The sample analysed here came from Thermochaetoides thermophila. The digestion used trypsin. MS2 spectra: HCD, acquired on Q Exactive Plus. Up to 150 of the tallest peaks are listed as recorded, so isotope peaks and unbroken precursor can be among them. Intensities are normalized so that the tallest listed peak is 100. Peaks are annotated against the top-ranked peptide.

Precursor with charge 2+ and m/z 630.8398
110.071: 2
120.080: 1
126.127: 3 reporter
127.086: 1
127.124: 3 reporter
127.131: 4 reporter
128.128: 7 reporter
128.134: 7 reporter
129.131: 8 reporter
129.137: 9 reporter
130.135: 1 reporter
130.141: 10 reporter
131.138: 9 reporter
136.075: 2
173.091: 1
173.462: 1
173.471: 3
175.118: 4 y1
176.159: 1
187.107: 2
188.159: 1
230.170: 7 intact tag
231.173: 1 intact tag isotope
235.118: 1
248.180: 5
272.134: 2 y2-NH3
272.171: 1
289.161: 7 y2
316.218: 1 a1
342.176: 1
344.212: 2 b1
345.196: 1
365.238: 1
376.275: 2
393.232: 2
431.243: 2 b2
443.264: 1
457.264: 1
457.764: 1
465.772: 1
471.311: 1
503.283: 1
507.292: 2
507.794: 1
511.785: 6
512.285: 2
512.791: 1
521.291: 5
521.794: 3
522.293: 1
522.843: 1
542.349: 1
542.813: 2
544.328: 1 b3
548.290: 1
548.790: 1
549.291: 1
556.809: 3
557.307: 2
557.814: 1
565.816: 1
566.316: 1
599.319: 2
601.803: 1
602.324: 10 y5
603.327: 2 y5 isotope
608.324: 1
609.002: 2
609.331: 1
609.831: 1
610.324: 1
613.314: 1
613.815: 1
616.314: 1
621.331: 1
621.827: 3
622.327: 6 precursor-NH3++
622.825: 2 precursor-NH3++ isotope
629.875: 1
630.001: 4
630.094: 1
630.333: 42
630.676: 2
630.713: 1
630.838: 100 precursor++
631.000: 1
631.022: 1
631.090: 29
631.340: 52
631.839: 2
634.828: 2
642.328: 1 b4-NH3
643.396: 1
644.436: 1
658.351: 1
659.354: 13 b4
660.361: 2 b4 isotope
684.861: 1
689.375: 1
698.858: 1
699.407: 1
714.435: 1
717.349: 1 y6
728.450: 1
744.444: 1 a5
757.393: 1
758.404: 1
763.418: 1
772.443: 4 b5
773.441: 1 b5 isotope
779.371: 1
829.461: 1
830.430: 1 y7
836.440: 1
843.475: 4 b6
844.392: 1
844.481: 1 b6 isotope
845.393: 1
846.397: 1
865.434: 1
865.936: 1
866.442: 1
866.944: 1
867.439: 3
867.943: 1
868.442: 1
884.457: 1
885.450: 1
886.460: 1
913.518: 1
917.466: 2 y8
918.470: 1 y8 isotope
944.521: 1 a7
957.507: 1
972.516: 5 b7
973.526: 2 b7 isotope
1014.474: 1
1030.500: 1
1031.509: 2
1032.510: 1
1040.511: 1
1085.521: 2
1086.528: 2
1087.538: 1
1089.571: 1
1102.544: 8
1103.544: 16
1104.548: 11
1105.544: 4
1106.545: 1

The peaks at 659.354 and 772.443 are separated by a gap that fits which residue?
Spacing 113.089 -> leucine or isoleucine (L/I), residue mass 113.084.

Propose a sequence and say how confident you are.
* [+229.1629]-NSIDIAENR (very strong, 99%)

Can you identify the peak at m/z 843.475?
It is b6 at m/z 843.475: the first 6 residues (NSIDIA), charge 1+.

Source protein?
Acetyltransferase-like protein (CTHT_0049340, G0SB91, Chaetomium thermophilum), residues 4 to 12.